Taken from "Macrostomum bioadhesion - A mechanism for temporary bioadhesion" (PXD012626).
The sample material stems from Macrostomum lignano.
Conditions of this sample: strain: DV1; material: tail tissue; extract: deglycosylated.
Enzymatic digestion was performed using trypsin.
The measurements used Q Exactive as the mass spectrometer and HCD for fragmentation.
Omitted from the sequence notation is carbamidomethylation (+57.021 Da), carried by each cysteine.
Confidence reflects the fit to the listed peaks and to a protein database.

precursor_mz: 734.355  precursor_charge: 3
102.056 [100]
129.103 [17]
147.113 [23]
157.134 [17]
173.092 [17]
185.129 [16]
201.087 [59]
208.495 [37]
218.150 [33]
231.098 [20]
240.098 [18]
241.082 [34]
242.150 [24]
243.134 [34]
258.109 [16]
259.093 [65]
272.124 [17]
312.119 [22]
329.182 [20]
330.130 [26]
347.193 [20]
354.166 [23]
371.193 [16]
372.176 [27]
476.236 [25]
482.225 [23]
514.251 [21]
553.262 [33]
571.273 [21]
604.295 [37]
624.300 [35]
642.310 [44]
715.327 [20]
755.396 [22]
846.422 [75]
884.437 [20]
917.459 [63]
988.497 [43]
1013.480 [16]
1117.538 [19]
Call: EELQAALEEAEAALEQEEAK - very high
Modified residues: none; Molecular formula: C92H149N23O39; Matched intensity: 95%; Bonds covered: 16 of 19; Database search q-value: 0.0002; Measured neutral mass: 2200.043 Da; Residues whose order the peaks leave open: Q4-A5, L14-E15
Ions assigned:
102.06,a1+
129.10,y1-H2O+
147.11,y1+
157.13,internal AL-CO
173.09,internal EA-CO
185.13,internal AL
201.09,internal EA
218.15,y2+
231.10,a2+
240.10,internal EQ-H2O
241.08,b2-H2O+
242.15,internal LQ
243.13,internal EL
258.11,internal EQ
259.09,b2+
272.12,internal AEA
312.12,internal EEA-H2O
329.18,y3-H2O+
330.13,internal EEA
347.19,y3+
354.17,b3-H2O+
371.19,internal ELQ
372.18,b3+
476.24,y4+
482.23,b4-H2O+
553.26,b5-H2O+
571.27,b5+
604.30,y5+
624.30,b6-H2O+
642.31,b6+
715.33,y6-H2O+
755.40,b7+
846.42,y7+
884.44,b8+
917.46,y8+
988.50,y9+
1013.48,b9+
1117.54,y10+